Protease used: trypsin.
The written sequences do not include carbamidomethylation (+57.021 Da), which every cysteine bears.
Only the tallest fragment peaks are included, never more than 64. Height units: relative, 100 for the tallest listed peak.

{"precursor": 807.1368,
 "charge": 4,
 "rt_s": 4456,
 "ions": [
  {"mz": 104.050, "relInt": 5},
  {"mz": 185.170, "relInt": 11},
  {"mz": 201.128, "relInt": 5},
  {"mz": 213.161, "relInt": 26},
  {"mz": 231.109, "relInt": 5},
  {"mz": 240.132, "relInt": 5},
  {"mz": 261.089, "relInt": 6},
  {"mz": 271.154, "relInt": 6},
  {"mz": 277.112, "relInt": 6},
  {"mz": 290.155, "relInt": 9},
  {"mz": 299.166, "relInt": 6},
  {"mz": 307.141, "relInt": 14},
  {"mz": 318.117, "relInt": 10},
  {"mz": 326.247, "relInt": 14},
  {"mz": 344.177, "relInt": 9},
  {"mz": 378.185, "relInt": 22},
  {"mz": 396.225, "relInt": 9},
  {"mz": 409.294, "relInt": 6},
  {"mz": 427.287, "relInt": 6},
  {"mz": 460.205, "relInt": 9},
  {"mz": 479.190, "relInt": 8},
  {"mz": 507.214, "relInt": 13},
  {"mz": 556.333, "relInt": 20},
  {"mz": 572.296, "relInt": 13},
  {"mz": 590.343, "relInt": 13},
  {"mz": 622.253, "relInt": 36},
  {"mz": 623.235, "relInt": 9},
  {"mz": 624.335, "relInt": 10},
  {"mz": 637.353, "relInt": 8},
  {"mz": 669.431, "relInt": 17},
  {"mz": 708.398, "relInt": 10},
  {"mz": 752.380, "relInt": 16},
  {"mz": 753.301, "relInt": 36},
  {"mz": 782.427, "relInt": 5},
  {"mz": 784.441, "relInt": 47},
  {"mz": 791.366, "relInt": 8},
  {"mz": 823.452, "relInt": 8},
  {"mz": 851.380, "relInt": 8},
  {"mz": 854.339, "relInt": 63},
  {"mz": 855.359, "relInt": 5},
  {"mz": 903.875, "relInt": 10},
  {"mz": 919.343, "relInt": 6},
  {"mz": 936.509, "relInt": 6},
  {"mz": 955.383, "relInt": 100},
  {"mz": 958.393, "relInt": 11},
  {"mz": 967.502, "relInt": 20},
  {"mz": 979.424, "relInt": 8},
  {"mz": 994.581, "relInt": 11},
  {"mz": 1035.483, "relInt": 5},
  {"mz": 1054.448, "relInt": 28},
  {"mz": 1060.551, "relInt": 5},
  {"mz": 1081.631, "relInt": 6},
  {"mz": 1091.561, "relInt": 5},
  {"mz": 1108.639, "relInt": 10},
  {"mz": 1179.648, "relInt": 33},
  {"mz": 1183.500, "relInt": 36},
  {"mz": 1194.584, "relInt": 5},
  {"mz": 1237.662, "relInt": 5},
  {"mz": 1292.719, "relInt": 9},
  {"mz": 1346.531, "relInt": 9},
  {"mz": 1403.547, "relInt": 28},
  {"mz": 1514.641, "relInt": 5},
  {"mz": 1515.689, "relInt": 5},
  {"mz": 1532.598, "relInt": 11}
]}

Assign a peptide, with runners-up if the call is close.
VIITEIDPINALQAAMEGYEVTTMDEACK (confidence 99%)

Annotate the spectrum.
immonium M: 104.050
b2: 213.161
int ME: 261.089
y2: 307.141
b3: 326.247
y3: 378.185
int PINA: 396.225
b4: 427.287
y4: 507.214
b5: 556.333
y5: 622.253
b6: 669.431
y6: 753.301
b7: 784.441
y7: 854.339
y8: 955.383
y17-18^2+: 958.393
b9: 994.581
y9: 1054.448
b10: 1108.639
b11: 1179.648
y10: 1183.500
y13-18: 1514.641
y13: 1532.598